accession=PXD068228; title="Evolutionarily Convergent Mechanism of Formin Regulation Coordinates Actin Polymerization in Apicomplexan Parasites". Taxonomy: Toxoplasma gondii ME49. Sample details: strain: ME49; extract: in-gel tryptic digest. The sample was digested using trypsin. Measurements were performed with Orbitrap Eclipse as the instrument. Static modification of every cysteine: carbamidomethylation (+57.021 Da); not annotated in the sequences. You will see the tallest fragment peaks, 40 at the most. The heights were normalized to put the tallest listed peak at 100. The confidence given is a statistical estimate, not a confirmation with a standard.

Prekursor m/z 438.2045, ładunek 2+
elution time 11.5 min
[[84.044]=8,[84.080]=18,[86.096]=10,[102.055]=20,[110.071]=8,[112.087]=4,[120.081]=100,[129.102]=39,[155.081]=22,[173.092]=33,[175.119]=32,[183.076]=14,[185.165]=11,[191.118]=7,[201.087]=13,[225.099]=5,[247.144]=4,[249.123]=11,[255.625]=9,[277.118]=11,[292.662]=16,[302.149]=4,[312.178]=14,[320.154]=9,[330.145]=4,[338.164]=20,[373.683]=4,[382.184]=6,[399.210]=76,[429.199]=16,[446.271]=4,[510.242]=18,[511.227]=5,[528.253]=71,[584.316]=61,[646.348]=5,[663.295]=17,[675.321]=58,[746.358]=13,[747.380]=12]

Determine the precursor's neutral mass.
874.394 Da; that is (m/z − 1.00728) times 2.

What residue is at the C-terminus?
Arginine, symbol R.

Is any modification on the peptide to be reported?
No, none.

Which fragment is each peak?
y1 175.119; y2 312.178; y3 399.210; y4 528.253; y5 675.321; y5(2+) 338.164; y6 746.358; y6(2+) 373.683; b2 201.087; y3-NH3 382.184; y4-H2O 510.242; y4-NH3 511.227; y4-H2O(2+) 255.625; b2-H2O 183.076; b3-H2O 330.145; a1 102.055; a2 173.092; precursor-H2O(2+) 429.199; internal SH 225.099; internal FE-CO 249.123; internal FE 277.118; imm. E-H2O 84.044; imm. H 110.071; imm. R-NH3 112.087; imm. F 120.081

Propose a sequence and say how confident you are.
EAFESHR
Posterior probability: 99%

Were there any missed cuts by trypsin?
No, none.

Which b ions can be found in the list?
b2.

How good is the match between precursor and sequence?
The deviation from the calculated m/z of 438.2039 is +1.3 ppm.